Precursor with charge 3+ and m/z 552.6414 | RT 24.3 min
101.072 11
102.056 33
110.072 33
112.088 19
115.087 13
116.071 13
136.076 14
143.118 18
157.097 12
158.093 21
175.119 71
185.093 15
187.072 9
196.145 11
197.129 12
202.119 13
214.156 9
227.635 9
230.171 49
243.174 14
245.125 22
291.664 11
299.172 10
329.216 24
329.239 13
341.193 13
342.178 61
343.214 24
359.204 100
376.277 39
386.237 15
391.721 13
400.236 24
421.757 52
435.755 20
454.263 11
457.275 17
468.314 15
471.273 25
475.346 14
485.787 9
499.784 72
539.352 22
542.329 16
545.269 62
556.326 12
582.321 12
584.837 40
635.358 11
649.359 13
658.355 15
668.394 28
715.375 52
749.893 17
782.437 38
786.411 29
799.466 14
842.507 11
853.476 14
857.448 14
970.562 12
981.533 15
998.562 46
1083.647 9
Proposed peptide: (+229.16)-VRAENAAGIGEPSR
Confidence: very strong
Chemical formula: C66[13C]4H119N22[15N]O23
Monoisotopic mass: 1654.8954 Da
Mass error: +4.2 ppm
Explained intensity: 72%
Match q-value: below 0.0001
Protein match: Titin (Ttn, A2ASS6)
Order not shown by the fragments: A3-E4, P12-S13
Peaks accounted for:
* 359.204 = y3
* 499.784 = b8(2+)
* 175.119 = y1
* 545.269 = y5
* 342.178 = y3-NH3
* 715.375 = y7
* 230.171 = whole tag
* 998.562 = b8
* 584.837 = b10(2+)
* 782.437 = b5-NH3
* 102.056 = imm(E)
* 786.411 = y8
* 668.394 = b4-NH3
* 471.273 = b7(2+)
* 343.214 = b4(2+)
* 400.236 = b5(2+)
* 539.352 = b3-NH3
* 245.125 = y2-NH3
* 158.093 = y1-NH3
* 435.755 = b6(2+)
* 112.088 = imm(R-NH3)
* 658.355 = y6
* 185.093 = internal-PS
* 981.533 = b8-NH3
* 468.314 = b2-NH3
* 857.448 = y9
* 853.476 = b6-NH3
* 799.466 = b5
* 243.174 = b2(2+)
* 649.359 = b11(2+)
* 341.193 = y3-H2O
* 391.721 = b5-NH3(2+)
* 329.239 = b1
* 157.097 = internal-PS-CO
* 556.326 = b9(2+)
* 970.562 = a8
* 299.172 = internal-AGIG
* 187.072 = internal-GE

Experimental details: Sample from Mus musculus. The sample: material: skeletal muscle. The protease used was trypsin. Data were collected on Q Exactive HF.